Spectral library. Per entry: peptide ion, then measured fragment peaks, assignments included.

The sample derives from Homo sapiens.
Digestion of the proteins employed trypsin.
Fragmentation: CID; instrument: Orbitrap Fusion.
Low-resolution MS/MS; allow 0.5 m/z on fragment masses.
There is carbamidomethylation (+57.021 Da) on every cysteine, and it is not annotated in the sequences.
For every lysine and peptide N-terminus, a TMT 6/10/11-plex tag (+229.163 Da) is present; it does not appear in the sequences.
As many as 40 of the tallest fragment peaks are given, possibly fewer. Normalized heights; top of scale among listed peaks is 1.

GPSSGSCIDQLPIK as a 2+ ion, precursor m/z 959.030
BEGIN PEAKS
(586.46 : 1.00) <y3>
(1090.54 : 0.74) <b9>
(1331.68 : 0.49) <b11>
(827.61 : 0.47) <y5>
(1091.54 : 0.42) <b9 isotope>
(1332.68 : 0.41) <b11 isotope>
(376.24 : 0.34) <y1>
(1218.63 : 0.28) <b10>
(587.48 : 0.27) <y3 isotope>
(810.57 : 0.22) <y5-NH3>
(1219.61 : 0.21) <b10 isotope>
(828.58 : 0.20) <y5 isotope>
(699.55 : 0.15) <y4>
(941.65 : 0.15)
(1760.06 : 0.14)
(1541.81 : 0.13) <b13>
(950.25 : 0.12) <precursor-H2O²⁺>
(862.43 : 0.11) <b7>
(1760.93 : 0.10)
(950.94 : 0.09) <precursor-NH3²⁺>
(809.59 : 0.09) <y5-H2O>
(942.58 : 0.09) <y6>
(913.68 : 0.09)
(1542.79 : 0.08) <b13 isotope>
(1761.93 : 0.08)
(1303.73 : 0.08) <a11>
(939.79 : 0.07)
(944.70 : 0.07)
(863.52 : 0.07) <b7 isotope>
(975.45 : 0.07) <b8>
(943.62 : 0.06) <y6 isotope>
(489.32 : 0.06) <y2>
(811.52 : 0.06) <y5-NH3 isotope>
(1092.55 : 0.06)
(1762.95 : 0.05)
(1304.68 : 0.05)
(702.41 : 0.05) <b6>
(1333.73 : 0.05)
(880.20 : 0.05)
(377.27 : 0.05) <y1 isotope>
END PEAKS
Probability correct: 0.99

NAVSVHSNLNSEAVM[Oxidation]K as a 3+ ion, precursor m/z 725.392
BEGIN PEAKS
(704.49 : 1.00)
(698.50 : 0.89)
(693.49 : 0.83) <y4>
(713.91 : 0.76)
(915.57 : 0.59)
(523.33 : 0.52) <y2>
(826.65 : 0.52) <b14²⁺>
(777.08 : 0.50) <b13²⁺>
(914.76 : 0.48)
(633.45 : 0.47) <b10²⁺>
(692.68 : 0.42)
(519.88 : 0.40) <b8²⁺>
(576.39 : 0.40) <b9²⁺>
(716.64 : 0.34)
(695.35 : 0.33)
(622.38 : 0.31) <y3>
(909.44 : 0.30) <y6>
(694.43 : 0.29) <y4 isotope>
(376.25 : 0.27) <y1>
(884.61 : 0.27)
(689.93 : 0.26)
(809.16 : 0.26)
(741.56 : 0.24) <b12²⁺>
(419.38 : 0.23) <b6²⁺>
(879.08 : 0.23)
(667.68 : 0.22)
(700.52 : 0.21) <b5>
(822.41 : 0.21) <y5>
(708.45 : 0.20)
(707.51 : 0.17)
(688.12 : 0.17)
(685.89 : 0.16)
(892.17 : 0.16)
(837.50 : 0.16) <b6>
(560.09 : 0.15)
(583.59 : 0.15)
(843.02 : 0.15)
(1023.50 : 0.15) <y7>
(719.47 : 0.15) <precursor-H2O³⁺>
(669.39 : 0.15) <y10²⁺>
END PEAKS
Probability correct: 0.99